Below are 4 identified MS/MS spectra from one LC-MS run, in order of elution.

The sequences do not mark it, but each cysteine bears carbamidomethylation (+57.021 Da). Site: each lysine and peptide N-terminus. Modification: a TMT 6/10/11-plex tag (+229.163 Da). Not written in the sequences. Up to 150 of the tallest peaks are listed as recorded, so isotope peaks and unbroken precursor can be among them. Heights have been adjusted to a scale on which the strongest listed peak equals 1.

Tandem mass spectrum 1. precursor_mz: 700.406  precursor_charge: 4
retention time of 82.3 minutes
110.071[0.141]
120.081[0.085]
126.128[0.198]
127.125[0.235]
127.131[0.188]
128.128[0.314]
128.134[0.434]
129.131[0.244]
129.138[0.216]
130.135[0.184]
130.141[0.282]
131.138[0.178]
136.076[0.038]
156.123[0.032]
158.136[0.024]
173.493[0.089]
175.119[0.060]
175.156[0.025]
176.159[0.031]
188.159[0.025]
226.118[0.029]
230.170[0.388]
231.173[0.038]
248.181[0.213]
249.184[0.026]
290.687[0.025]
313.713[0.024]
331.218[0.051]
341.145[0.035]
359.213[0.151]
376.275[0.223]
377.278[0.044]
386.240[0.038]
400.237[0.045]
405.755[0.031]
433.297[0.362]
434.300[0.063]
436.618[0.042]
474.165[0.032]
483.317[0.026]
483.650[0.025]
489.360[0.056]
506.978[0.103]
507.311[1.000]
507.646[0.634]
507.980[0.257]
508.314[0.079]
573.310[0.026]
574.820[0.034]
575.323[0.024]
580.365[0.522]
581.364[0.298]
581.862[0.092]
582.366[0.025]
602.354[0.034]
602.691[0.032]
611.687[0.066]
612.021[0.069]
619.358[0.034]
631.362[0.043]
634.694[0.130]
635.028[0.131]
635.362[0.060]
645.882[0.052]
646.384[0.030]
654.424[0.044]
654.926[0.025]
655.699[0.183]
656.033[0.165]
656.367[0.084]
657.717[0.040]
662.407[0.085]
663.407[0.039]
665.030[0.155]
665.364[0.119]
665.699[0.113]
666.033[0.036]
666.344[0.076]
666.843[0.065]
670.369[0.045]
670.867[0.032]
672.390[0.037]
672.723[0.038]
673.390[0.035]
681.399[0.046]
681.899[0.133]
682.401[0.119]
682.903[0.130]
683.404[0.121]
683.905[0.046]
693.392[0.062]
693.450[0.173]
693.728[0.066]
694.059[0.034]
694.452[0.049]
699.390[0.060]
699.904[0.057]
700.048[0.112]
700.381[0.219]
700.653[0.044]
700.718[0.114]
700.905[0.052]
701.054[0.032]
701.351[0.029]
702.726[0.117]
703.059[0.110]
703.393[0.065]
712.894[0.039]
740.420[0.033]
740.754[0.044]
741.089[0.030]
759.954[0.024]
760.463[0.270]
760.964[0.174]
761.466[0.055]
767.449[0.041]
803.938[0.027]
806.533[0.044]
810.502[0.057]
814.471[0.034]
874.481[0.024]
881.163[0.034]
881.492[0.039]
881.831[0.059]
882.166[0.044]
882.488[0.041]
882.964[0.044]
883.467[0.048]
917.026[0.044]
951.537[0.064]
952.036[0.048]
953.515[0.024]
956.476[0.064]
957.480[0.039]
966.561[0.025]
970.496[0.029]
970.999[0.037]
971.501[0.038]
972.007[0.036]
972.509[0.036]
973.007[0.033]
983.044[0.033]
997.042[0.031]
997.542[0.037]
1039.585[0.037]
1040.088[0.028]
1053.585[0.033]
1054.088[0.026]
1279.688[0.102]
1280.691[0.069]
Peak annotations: b(7)+++ = 507.31 | b(7)+++ isotope = 507.65 | y(3) = 580.37 | reporter ion = 128.13 | whole tag = 230.17 | y(2) = 433.30 | reporter ion = 128.13 | y(3) isotope = 581.36 | reporter ion = 130.14 | b(7)++ = 760.46 | b(7)+++ 2nd isotope = 507.98 | reporter ion = 129.13 | reporter ion = 127.13 | y(1) = 376.28 | reporter ion = 129.14 | reporter ion = 126.13 | reporter ion = 127.13 | reporter ion = 130.14 | reporter ion = 131.14 | b(7)++ isotope = 760.96 | y(4) = 693.45 | b(11)+++ = 665.03 | b(1) = 359.21 | H immonium = 110.07 | b(11)+++ isotope = 665.36 | b(12)+++ = 702.73 | b(11)+++ 2nd isotope = 665.70 | b(12)+++ isotope = 703.06 | y(9) = 1279.69 | F immonium = 120.08 | b(7)+++ 3rd isotope = 508.31 | y(9) isotope = 1280.69 | b(10)+++ isotope = 612.02 | b(10)+++ = 611.69 | b(12)+++ 2nd isotope = 703.39 | y(2) isotope = 434.30 | b(7)++ 2nd isotope = 761.47 | a(1) = 331.22 | y(4) isotope = 694.45 | y(1) isotope = 377.28 | b(5)++ = 654.42 | b(10)++ = 917.03 | b(13)+++ isotope = 740.75 | y(5) = 806.53 | b(5)+++ = 436.62 | whole tag isotope = 231.17 | b(11)++ isotope = 997.54 | b(11)+++ 3rd isotope = 666.03 | b(13)+++ = 740.42 | b(12)++ = 1053.59 | int PSEC = 474.17 | b(11)++ = 997.04 | b(13)+++ 2nd isotope = 741.09 | b(12)++ isotope = 1054.09 | y(6) = 966.56 | b(5)++ isotope = 654.93 | y(3) 2nd isotope = 582.37 | y(3)++ = 290.69
Best hit: EPHKKPDPSECLLFGK (confidence 0.99)
Backbone bonds with an ion: 9 of 15
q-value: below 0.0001
Protein: Branched-chain-amino-acid aminotransferase, mitochondrial (BCAT2, A0A8D1P2D0)
Residues whose order the peaks leave open: P2-K5, P6-D7, P8-E10

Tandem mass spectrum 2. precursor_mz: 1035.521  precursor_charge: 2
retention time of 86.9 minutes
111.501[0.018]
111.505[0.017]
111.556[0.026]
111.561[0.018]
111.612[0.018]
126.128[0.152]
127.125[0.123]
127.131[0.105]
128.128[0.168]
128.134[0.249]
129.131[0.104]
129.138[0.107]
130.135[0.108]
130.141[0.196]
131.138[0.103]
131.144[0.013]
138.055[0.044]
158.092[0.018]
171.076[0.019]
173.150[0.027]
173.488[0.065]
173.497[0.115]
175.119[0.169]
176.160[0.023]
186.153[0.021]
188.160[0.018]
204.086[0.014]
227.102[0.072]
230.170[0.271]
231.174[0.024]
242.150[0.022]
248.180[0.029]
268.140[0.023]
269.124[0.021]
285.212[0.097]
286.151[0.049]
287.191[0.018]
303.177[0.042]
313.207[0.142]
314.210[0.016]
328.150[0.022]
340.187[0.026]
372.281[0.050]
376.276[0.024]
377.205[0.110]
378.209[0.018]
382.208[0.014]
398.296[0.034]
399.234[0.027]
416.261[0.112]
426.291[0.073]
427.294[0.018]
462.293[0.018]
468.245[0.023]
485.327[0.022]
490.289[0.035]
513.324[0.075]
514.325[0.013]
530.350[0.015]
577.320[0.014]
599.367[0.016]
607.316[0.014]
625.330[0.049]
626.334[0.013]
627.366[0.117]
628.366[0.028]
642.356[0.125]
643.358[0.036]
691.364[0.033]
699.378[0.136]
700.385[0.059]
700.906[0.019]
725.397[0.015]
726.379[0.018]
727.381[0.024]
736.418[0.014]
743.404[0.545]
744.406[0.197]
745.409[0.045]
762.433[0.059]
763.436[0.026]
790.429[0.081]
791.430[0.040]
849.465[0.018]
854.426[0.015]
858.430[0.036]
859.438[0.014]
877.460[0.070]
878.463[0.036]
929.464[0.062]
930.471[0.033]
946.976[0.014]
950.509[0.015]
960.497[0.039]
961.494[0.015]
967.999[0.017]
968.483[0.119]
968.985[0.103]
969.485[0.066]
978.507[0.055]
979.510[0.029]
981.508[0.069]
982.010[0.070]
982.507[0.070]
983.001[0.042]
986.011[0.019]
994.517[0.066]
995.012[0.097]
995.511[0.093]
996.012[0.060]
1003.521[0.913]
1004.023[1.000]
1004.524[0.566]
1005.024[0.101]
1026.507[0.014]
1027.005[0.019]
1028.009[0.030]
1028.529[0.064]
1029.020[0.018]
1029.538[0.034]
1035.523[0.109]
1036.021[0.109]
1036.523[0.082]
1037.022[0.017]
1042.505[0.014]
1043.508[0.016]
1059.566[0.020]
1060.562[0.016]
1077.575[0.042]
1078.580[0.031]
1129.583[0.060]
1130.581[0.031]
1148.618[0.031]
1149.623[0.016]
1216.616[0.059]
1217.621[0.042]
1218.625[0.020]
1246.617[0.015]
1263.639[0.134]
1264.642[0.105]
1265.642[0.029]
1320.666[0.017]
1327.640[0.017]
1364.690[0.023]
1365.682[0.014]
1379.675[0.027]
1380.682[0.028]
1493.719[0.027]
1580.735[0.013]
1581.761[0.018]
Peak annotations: p-CH4SO++ isotope = 1004.02 | p-CH4SO++ = 1003.52 | p-CH4SO++ 2nd isotope = 1004.52 | y(6) = 743.40 | whole tag = 230.17 | reporter ion = 128.13 | y(6) isotope = 744.41 | reporter ion = 130.14 | y(1) = 175.12 | reporter ion = 128.13 | reporter ion = 126.13 | b(10)-CH4SO = 1263.64 | y(5) = 642.36 | reporter ion = 127.13 | b(4)-CH4SO = 627.37 | y(3) = 416.26 | b(1) = 377.21 | p++ isotope = 1036.02 | p++ = 1035.52 | reporter ion = 130.14 | reporter ion = 129.14 | b(10)-CH4SO isotope = 1264.64 | reporter ion = 127.13 | reporter ion = 129.13 | reporter ion = 131.14 | p-CH4SO++ 3rd isotope = 1005.02 | p++ 2nd isotope = 1036.52 | b(5)-CH4SO = 790.43 | b(3)-CH4SO = 513.32 | b(2)-CH4SO = 426.29 | b(6)-CH4SO = 877.46 | y(9) = 1028.53 | y(8) = 929.46 | y(10) = 1129.58 | y(11) = 1216.62 | b(7)-CH4SO = 978.51 | y(2)-NH3 = 286.15 | y(5)-NH3 = 625.33 | y(6) 2nd isotope = 745.41 | b(8)-CH4SO = 1077.58 | y(11) isotope = 1217.62 | y(2) = 303.18 | b(5)-CH4SO isotope = 791.43 | y(5) isotope = 643.36 | y(7) = 858.43 | b(6)-CH4SO isotope = 878.46 | b(2) = 490.29 | y(9) isotope = 1029.54 | y(8) isotope = 930.47 | b(4) = 691.36 | y(10) isotope = 1130.58 | b(9)-CH4SO = 1148.62 | b(8)-CH4SO isotope = 1078.58 | b(10)-CH4SO 2nd isotope = 1265.64 | b(7)-CH4SO isotope = 979.51 | y(12) isotope = 1380.68 | b(4)-CH4SO isotope = 628.37 | y(12) = 1379.68 | y(13) = 1493.72 | y(3)-NH3 = 399.23 | int PEI = 340.19 | whole tag isotope = 231.17 | int PEIQ = 468.25 | b(11)-CH4SO = 1364.69 | int TPE = 328.15 | y(11) 2nd isotope = 1218.63 | p-NH3++ = 1027.01 | b(1) isotope = 378.21 | a(2) = 462.29 | y(1)-NH3 = 158.09 | y(6)-NH3 = 726.38 | b(2)-CH4SO isotope = 427.29 | p++ 3rd isotope = 1037.02 | b(10) = 1327.64 | b(7) isotope = 1043.51 | b(9)-CH4SO isotope = 1149.62 | b(5) = 854.43 | y(6)-H2O = 725.40 | y(7) isotope = 859.44 | b(3) = 577.32 | p-H2O++ = 1026.51 | b(7) = 1042.51 | b(11)-CH4SO isotope = 1365.68 | y(5)-NH3 isotope = 626.33 | b(3)-CH4SO isotope = 514.33 | reporter ion = 131.14
Best hit: M(+15.99)LSNYSTVADTPEIQR (confidence 0.99)
Backbone bonds with an ion: 14 of 15
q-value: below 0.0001
Residues whose order the peaks leave open: P12-E13

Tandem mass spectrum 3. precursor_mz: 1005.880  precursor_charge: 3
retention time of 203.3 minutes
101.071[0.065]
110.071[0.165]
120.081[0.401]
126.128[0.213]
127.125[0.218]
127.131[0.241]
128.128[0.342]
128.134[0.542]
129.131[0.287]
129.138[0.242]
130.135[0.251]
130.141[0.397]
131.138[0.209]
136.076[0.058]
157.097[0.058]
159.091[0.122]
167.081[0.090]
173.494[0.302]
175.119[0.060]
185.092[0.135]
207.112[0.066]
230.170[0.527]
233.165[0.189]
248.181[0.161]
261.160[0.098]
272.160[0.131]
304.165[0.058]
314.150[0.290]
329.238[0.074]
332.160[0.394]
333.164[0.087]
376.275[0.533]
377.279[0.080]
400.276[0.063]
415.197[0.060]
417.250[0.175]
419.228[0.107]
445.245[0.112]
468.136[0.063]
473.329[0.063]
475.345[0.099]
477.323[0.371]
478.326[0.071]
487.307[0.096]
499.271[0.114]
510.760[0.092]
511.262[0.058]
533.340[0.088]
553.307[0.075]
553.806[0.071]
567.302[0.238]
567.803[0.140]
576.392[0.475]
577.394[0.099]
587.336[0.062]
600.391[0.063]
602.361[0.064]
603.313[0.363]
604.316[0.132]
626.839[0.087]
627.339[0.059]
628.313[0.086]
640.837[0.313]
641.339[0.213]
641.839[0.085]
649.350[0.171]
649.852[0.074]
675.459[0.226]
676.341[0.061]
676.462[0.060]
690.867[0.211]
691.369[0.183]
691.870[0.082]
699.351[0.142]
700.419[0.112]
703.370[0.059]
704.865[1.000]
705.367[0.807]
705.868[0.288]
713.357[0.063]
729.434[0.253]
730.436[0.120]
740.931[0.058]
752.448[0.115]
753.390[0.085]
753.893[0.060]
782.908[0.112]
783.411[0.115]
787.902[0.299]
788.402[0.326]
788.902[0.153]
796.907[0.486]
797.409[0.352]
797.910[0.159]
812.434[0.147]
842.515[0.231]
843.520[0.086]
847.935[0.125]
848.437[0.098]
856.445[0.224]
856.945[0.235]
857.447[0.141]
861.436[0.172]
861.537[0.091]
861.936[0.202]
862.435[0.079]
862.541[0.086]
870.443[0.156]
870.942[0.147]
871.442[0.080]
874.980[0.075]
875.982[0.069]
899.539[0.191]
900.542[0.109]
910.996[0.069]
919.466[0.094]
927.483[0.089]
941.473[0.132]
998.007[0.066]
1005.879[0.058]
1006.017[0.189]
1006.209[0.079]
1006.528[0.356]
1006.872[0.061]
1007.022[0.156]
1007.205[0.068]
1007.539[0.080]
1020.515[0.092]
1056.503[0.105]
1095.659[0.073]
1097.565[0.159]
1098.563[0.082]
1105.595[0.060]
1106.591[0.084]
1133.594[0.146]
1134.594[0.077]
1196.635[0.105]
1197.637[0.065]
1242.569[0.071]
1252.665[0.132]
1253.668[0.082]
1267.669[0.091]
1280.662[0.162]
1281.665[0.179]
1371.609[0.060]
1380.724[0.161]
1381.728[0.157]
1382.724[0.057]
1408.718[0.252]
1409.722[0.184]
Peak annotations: reporter ion = 128.13 | y(1) = 376.28 | whole tag = 230.17 | reporter ion = 130.14 | reporter ion = 128.13 | reporter ion = 129.13 | b(5) = 729.43 | reporter ion = 130.14 | reporter ion = 129.14 | reporter ion = 127.13 | b(6) = 842.52 | reporter ion = 127.13 | reporter ion = 126.13 | reporter ion = 131.14 | b(7) = 899.54 | H immonium = 110.07 | y(8) = 1097.57 | b(5) isotope = 730.44 | y(5) = 752.45 | b(7) isotope = 900.54 | y(9) = 1196.64 | y(2) = 475.35 | b(3) = 487.31 | y(10) = 1267.67 | b(6) isotope = 843.52 | y(8) isotope = 1098.56 | y(1) isotope = 377.28 | p+++ isotope = 1006.21 | b(15)++ = 874.98 | b(1) = 329.24 | b(9) = 1095.66 | y(9) isotope = 1197.64 | Q immonium = 101.07 | b(2) = 400.28 | b(4) = 600.39 | p+++ = 1005.88 | Y immonium = 136.08
Best hit: VASIEIGPVSGQIMHAVSEEGGYVK (confidence 0.99)
Backbone bonds with an ion: 14 of 24
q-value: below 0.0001
Residues whose order the peaks leave open: P8-V9, S10-H15, S18-E20, G21-Y23

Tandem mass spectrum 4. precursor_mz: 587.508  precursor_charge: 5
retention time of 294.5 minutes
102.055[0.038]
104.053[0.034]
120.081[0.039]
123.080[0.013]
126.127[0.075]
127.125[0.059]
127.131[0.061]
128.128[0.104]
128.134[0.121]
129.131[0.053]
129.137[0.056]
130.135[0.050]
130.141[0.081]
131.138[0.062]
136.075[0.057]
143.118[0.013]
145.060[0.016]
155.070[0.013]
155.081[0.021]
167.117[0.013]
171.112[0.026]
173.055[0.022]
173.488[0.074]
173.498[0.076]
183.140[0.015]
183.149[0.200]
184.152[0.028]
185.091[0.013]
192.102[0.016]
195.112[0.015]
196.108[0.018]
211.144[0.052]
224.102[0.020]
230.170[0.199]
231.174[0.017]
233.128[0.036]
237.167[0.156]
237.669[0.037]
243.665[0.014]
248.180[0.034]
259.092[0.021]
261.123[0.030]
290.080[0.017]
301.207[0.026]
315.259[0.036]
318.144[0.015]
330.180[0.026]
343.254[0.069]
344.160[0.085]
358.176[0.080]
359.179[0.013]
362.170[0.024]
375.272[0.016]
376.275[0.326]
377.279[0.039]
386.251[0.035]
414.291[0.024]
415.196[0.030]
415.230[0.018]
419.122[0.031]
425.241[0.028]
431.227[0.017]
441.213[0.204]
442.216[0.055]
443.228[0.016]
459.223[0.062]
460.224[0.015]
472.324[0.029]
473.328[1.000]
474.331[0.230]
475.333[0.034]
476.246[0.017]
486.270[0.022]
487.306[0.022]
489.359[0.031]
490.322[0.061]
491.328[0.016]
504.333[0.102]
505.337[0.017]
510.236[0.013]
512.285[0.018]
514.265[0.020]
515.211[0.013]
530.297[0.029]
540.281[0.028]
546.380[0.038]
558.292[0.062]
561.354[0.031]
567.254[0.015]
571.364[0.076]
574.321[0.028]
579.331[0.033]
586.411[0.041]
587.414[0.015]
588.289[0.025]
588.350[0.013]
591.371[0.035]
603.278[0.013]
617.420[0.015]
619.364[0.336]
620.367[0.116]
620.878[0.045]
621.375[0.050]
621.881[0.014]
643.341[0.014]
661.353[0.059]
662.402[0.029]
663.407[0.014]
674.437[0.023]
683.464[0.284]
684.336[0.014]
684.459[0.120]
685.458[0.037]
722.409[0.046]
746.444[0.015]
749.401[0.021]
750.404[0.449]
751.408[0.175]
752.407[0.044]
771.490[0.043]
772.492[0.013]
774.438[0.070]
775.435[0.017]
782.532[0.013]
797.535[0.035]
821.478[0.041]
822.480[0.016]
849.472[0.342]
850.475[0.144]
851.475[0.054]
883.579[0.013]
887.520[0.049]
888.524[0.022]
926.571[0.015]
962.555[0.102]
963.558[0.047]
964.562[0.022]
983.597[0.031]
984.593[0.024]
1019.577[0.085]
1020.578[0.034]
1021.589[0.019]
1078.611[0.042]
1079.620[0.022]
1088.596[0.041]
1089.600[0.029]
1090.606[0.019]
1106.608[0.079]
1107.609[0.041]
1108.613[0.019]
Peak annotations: y(1) = 376.28 | whole tag = 230.17 | reporter ion = 128.13 | reporter ion = 128.13 | y(2) = 504.33 | reporter ion = 130.14 | reporter ion = 126.13 | b(5) = 774.44 | reporter ion = 131.14 | reporter ion = 127.13 | reporter ion = 127.13 | b(4) = 661.35 | reporter ion = 129.14 | reporter ion = 129.13 | reporter ion = 130.14 | b(6) = 887.52 | y(5) = 771.49 | y(1) isotope = 377.28 | E immonium = 102.06 | y(5)++ = 386.25 | M immonium = 104.05 | b(3) = 574.32 | b(1) = 301.21 | b(2) = 414.29 | y(4) = 674.44 | y(2)-NH3 = 487.31 | b(6) isotope = 888.52 | b(5) isotope = 775.44 | whole tag isotope = 231.17 | y(2) isotope = 505.34 | a(5) = 746.44 | y(3) = 617.42 | b(4)-H2O = 643.34 | y(5) isotope = 772.49
Best hit: ALCSLICEEMNILGAEEPGIQK (confidence 0.90)
Backbone bonds with an ion: 11 of 21
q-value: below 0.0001
Residues whose order the peaks leave open: C7-E17
Looks chimeric with: LFEMVLGSPPYTVPLPK/4 at m/z 587.35, with y(2) = 473.33 | b(2) = 490.32 | y(3) = 586.41 | b(3) = 619.36 | y(4) = 683.46 | b(4) = 750.40 | y(5) = 782.53 | b(5) = 849.47 | y(6) = 883.58 | b(6) = 962.56 | b(7) = 1019.58 | b(8) = 1106.61

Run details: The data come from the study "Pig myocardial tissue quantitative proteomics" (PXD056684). The sample was sourced from Sus scrofa domesticus. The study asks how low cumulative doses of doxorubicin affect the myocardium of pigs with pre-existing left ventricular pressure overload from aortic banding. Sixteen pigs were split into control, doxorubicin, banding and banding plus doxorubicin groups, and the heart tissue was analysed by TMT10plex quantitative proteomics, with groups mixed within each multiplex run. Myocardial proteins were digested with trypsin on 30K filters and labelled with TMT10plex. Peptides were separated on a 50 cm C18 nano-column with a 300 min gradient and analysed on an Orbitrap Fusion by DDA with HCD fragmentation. Sample details: strain: Large White; material: myocardial tissue. The sample was digested using trypsin. The fragmentation method was HCD, and the measurements were made on Orbitrap Fusion.